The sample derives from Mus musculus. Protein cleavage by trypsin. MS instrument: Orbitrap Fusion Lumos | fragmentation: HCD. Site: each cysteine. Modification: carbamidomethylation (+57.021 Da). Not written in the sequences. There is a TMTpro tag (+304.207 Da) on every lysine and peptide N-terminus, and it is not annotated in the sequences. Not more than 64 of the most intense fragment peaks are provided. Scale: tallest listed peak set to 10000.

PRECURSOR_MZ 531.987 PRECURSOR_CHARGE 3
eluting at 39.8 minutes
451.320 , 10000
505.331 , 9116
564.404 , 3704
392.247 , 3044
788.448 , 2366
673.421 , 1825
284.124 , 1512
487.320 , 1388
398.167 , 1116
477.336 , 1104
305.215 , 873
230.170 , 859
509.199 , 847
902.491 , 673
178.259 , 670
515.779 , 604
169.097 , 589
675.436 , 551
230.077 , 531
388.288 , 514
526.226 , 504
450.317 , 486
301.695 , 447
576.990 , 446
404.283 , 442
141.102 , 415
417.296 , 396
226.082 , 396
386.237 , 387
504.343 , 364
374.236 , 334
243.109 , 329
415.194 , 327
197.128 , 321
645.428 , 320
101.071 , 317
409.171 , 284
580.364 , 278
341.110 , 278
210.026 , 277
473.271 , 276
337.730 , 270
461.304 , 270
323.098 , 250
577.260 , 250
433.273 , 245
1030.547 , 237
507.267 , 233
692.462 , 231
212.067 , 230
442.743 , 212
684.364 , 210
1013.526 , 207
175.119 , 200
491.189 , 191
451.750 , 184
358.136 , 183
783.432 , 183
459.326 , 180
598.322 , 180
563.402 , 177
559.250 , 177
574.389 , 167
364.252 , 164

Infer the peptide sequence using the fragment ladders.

The precursor has m/z 531.987 and charge 3+, which gives a neutral mass of 1592.939 Da.

y ladder as read from the C-terminus, with water plus a proton (19.018) as the base:
y1 451.320: +432.302 = K(+304.21)
y2 564.404: +113.084 = L/I
y3 692.462: +128.058 = Q
From the last y ion to the intact peptide (MH+): 901.48 = an open gap

The b ions, taken from the N-terminus, build up from a proton (1.007):
b1 392.247: +391.240 = S with the terminal +304.21
b2 505.331: +113.084 = L/I
b4 673.421: +168.090 = a gap consistent with A + P
b5 788.448: +115.027 = D
b6 902.491: +114.043 = N
b7 1030.547: +128.056 = Q
What remains between the final b ion and the whole peptide (MH+, less water)? 545.39 = a gap consistent with K(+304.21) + L/I

These steps get as far as SL<168.090>DNQLK, leaving the gaps open. L = Leu or Ile.

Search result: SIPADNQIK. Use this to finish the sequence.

168.090 Da is PA, whose residues add up to 168.090.
Its calculated mass is 1592.938 Da, and the precursor gives 1592.939.

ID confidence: 0.99
Assignments:
* 101.071 = Imm-Q
* 141.102 = internal PA-CO
* 169.097 = internal PA
* 230.077 = internal DN
* 243.109 = internal NQ
* 284.124 = internal PAD
* 305.215 = intact tag
* 358.136 = internal DNQ
* 364.252 = a1
* 392.247 = b1
* 398.167 = internal PADN
* 451.320 = y1
* 477.336 = a2
* 487.320 = b2-H2O
* 505.331 = b2
* 526.226 = internal PADNQ
* 564.404 = y2
* 574.389 = a3
* 645.428 = a4
* 673.421 = b4
* 675.436 = y3-NH3
* 692.462 = y3
* 788.448 = b5
* 902.491 = b6
* 1013.526 = b7-NH3
* 1030.547 = b7